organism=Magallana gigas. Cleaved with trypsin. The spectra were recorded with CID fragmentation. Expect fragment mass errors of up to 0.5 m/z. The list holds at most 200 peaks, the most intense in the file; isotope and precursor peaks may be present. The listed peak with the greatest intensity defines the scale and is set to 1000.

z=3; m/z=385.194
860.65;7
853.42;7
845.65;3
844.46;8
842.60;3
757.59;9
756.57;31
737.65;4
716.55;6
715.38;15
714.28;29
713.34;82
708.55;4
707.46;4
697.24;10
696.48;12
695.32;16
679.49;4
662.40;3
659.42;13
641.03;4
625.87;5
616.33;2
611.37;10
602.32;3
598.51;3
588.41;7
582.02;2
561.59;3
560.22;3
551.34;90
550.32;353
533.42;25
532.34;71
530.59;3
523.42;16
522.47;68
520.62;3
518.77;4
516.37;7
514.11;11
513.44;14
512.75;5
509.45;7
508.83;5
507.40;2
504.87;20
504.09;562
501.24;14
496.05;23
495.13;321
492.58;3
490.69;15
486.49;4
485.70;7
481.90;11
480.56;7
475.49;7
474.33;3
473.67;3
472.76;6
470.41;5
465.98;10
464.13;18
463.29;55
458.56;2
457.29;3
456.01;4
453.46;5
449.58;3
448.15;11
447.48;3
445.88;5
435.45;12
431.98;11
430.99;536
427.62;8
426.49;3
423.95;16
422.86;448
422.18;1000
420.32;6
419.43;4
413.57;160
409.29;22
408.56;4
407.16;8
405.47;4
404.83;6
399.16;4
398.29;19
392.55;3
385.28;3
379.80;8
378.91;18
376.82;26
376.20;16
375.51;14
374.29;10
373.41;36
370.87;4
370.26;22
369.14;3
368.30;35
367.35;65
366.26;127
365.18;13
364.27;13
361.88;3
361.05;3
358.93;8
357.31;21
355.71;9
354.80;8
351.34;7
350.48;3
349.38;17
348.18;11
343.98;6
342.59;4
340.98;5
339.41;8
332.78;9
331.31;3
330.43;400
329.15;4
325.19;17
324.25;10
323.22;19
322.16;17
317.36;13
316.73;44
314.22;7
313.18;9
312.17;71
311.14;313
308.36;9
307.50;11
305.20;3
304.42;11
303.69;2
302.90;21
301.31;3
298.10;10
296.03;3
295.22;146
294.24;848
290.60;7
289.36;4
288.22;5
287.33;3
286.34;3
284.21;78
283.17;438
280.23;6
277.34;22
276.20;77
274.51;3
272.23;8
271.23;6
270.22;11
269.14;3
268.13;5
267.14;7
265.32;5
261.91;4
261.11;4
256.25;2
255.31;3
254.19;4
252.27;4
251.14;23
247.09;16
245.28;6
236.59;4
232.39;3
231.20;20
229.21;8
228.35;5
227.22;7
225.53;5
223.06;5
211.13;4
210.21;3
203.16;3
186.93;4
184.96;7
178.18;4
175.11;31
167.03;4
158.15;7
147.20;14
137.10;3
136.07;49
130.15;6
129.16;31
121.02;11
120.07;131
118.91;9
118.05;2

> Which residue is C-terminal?
K, that is, lysine.

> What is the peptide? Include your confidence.
FYSPHIDFK
P(correct): 0.99

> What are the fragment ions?
Imm-F: 120.07
y1-H2O: 129.16
Imm-Y: 136.07
a2: 283.17
y2: 294.24
b2: 311.14
b5²⁺: 316.73
y5²⁺: 330.43
b6²⁺: 373.41
y3: 409.29
y7-H2O²⁺ or y7-NH3²⁺: 413.57
y7²⁺: 422.18
b7²⁺: 430.99
b4: 495.13
b4+i: 496.05
y8²⁺ or b8²⁺: 504.09
y4: 522.47
y4+i: 523.42
y6: 756.57
y6+i: 757.59